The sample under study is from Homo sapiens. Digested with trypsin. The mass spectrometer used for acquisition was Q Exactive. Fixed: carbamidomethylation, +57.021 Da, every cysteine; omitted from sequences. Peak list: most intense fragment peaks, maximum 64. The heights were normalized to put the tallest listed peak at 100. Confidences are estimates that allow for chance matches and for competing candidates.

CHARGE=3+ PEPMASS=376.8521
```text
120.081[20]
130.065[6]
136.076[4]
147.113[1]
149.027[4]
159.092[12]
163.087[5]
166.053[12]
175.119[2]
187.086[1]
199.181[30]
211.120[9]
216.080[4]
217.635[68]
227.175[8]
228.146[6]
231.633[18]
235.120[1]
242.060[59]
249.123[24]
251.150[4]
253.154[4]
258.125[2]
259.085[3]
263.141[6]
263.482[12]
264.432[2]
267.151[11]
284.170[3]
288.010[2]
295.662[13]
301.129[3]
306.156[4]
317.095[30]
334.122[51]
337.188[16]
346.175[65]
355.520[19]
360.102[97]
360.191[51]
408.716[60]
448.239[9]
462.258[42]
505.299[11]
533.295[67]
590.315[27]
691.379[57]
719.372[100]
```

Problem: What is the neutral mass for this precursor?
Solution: Mass (neutral) 1127.534 Da, computed as (m/z − 1.00728) × 3.

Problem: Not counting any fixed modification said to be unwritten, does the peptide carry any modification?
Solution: Yes, record oxidation on M9.

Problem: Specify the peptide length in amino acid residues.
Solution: It contains 9 residues.

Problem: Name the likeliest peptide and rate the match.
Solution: ARPHAWPFM[Oxidation] (fairly high)

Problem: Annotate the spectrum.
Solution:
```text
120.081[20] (F immonium)
130.065[6] (?)
136.076[4] (?)
147.113[1] (?)
149.027[4] (?)
159.092[12] (W immonium)
163.087[5] (?)
166.053[12] (y1)
175.119[2] (?)
187.086[1] (?)
199.181[30] (?)
211.120[9] (b2-NH3)
216.080[4] (?)
217.635[68] (?)
227.175[8] (?)
228.146[6] (b2)
231.633[18] (b4++)
235.120[1] (?)
242.060[59] (?)
249.123[24] (y2-CH4SO)
251.150[4] (?)
253.154[4] (?)
258.125[2] (?)
259.085[3] (?)
263.141[6] (?)
263.482[12] (?)
264.432[2] (?)
267.151[11] (b5++)
284.170[3] (?)
288.010[2] (?)
295.662[13] (?)
301.129[3] (?)
306.156[4] (int. PHA)
317.095[30] (?)
334.122[51] (?)
337.188[16] (?)
346.175[65] (y3-CH4SO)
355.520[19] (parent-CH4SO+++)
360.102[97] (?)
360.191[51] (b6++)
408.716[60] (b7++)
448.239[9] (?)
462.258[42] (b4)
505.299[11] (a5)
533.295[67] (b5)
590.315[27] (?)
691.379[57] (a6)
719.372[100] (b6)
```

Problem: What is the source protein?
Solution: Neutrophil elastase (ELANE, P08246), residues 36 to 44.

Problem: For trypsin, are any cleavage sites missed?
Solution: The peptide contains none.

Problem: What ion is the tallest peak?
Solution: What appears at m/z 719.372 is b6, namely the first 6 residues (ARPHAW), charge 1+.

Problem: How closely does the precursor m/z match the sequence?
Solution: From the calculated m/z, 376.8518, an error of +0.9 ppm follows.